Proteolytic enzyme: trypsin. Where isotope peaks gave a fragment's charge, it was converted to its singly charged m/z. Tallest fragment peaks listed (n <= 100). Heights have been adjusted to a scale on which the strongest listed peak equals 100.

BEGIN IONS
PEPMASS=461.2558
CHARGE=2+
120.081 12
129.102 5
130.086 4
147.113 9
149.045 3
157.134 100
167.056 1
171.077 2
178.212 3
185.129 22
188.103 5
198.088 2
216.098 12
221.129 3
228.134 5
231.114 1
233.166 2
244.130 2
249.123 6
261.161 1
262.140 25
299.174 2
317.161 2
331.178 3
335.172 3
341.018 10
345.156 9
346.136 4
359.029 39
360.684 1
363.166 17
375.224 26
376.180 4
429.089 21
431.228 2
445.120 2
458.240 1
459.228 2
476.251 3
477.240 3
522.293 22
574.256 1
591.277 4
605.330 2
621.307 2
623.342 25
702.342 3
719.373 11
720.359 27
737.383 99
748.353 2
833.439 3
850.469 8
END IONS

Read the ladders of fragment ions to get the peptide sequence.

Precursor neutral mass is 920.497 Da (m/z 461.2558, charge state 2+).

Starting from water plus a proton (19.018), the y series reads from the C-terminus:
y1 147.113: +128.095 = K
y2 262.140: +115.027 = D
y3 375.224: +113.084 = L/I
y4 522.293: +147.069 = F
y5 623.342: +101.049 = T
y6 737.383: +114.041 = N
y7 850.469: +113.086 = L/I
Taking the last y ion from MH+ leaves 71.04 = A

Stepping through the b ions from the N-terminus, beginning from a proton (1.007):
b2 185.129: +184.122 = maybe A + L/I; order not shown
b3 299.174: +114.045 = N

The matching peptide is ALNTFLDK; 920.497 Da is its calculated mass. The masses do not tell L from I, so that choice is not read from the ladders.

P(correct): 0.99
What each peak is:
157.13 a2
737.38 y6
720.36 y6-NH3
375.22 y3
623.34 y5
262.14 y2
522.29 y4
185.13 b2
363.17 int(NTF)
120.08 imm. F
216.10 int(NT)
719.37 y6-H2O
345.16 int(NTF-H2O)
147.11 y1
850.47 y7
249.12 int(TF)
129.10 y1-H2O
188.10 int(NT-CO)
228.13 int(LN)
130.09 y1-NH3
833.44 y7-NH3
221.13 int(TF-CO)
476.25 int(LNTF)
198.09 int(NT-H2O)
233.17 int(FL-CO)
299.17 b3
605.33 y5-H2O
244.13 y2-H2O
360.68 y6-NH3²⁺
231.11 int(TF-H2O)
261.16 int(FL)